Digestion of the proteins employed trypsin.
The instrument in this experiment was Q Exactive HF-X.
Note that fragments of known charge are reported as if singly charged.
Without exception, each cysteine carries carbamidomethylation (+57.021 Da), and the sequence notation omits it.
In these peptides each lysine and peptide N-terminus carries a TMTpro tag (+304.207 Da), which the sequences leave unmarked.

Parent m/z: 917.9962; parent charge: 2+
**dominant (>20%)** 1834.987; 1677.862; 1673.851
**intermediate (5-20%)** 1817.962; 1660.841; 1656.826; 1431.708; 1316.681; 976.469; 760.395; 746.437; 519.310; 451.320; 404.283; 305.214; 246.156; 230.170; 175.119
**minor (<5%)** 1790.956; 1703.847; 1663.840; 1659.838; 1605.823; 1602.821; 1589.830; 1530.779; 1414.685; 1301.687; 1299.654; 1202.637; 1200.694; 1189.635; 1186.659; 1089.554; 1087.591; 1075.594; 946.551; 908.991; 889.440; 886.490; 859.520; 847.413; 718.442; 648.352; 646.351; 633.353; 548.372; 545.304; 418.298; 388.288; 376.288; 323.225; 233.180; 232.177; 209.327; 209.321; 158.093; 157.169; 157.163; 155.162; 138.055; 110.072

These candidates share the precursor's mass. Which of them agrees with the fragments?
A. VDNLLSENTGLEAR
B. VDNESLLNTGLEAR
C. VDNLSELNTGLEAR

The answer is A, VDNLLSENTGLEAR. b and y ions matched to peaks: 20 for A, 15 for B and 17 for C.

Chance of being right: 99%
Assigned peaks: {"1834.987": "prec", "1316.681": "y_12", "1431.708": "y_13", "404.283": "b_1", "246.156": "y_2", "519.310": "b_2", "175.119": "y_1", "305.214": "whole tag", "746.437": "b_4", "760.395": "y_7", "976.469": "y_9", "633.353": "b_3", "859.520": "b_5", "376.288": "a_1", "1089.554": "y_10", "908.991": "prec-18^2", "1299.654": "y_12-17", "1202.637": "y_11", "1075.594": "b_7", "718.442": "a_4", "646.351": "y_6", "889.440": "y_8", "545.304": "y_5", "1589.830": "b_12", "1189.635": "b_8", "946.551": "b_6", "158.093": "y_1-17", "1414.685": "y_13-17"}